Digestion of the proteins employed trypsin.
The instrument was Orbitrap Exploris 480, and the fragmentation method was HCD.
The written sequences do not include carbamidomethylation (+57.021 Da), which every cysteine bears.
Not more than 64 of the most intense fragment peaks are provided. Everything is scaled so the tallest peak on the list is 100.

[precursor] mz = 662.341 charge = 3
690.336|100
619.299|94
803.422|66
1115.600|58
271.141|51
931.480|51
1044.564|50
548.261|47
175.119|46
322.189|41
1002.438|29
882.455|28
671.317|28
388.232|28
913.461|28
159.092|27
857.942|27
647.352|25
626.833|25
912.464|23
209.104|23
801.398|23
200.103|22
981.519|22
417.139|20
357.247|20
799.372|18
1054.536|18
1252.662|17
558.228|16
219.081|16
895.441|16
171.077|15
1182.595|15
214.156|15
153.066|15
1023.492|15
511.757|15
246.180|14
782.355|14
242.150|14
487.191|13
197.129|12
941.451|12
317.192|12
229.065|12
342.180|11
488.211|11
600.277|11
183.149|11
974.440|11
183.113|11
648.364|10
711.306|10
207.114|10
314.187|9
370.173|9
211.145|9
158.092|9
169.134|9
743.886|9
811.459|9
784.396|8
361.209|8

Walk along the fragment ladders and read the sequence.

With a charge of 3+, the precursor at m/z 662.341 amounts to 1984.001 Da as a neutral molecule.

In the y series, reading runs from the C-terminus and begins at water plus a proton (19.018):
y1 175.119: +156.101 = R
y3 317.192: +142.073 = tentatively A + A
y4 388.232: +71.040 = A
y5 548.261: +160.029 = C(+57.02)
y6 619.299: +71.038 = A
y7 690.336: +71.037 = A
y8 803.422: +113.086 = L/I
y9 931.480: +128.058 = Q
y10 1044.564: +113.084 = L/I
y11 1115.600: +71.036 = A
y12 1252.662: +137.062 = H
Intact peptide (MH+) less the final y ion: 732.35 = a gap of unknown composition

The b-ion series, read from the N-terminus, with a start of 1.007 (one proton):
b? 271.141: +270.134 = a gap that fits N + R (order open)
b? 941.451: +670.310 = a gap of unknown composition
b? 1054.536: +113.085 = L/I
b? 1182.595: +128.059 = Q

Between the cleavages of b 271.141 and y 1252.662, by the precursor mass: 462.21 = a gap of unknown composition

Reading, N- to C-terminus: (270.134 Da)(462.21 Da)HALQLAACA(142.073 Da)R (unresolved stretches are given as masses). Each L may be isoleucine.

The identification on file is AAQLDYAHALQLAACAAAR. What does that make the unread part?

AAQ accounts for the 270.134 gap (calc. 270.133).
LDYA accounts for the 462.21 gap (calc. 462.211).
AA accounts for the 142.073 gap (calc. 142.074).
The whole peptide comes to 1983.995 Da, against 1984.001 measured.

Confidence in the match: very strong, 99%
Peak labels:
y(7)	690.34
y(6)	619.30
y(8)	803.42
y(11)	1115.60
b(3)	271.14
y(9)	931.48
y(10)	1044.56
y(5)	548.26
y(1)	175.12
int(HAL)	322.19
y(4)	388.23
y(17)-17^2	913.46
y(16)^2	857.94
y(12)^2	626.83
int(AH)	209.10
y(15)^2	801.40
int(AQ)	200.10
b(10)	1054.54
y(12)	1252.66
b(11)	1182.60
int(QL-28)	214.16
int(QL)	242.15
int(DYAH)	487.19
b(9)	941.45
y(3)	317.19
y(1)-17	158.09
y(14)^2	743.89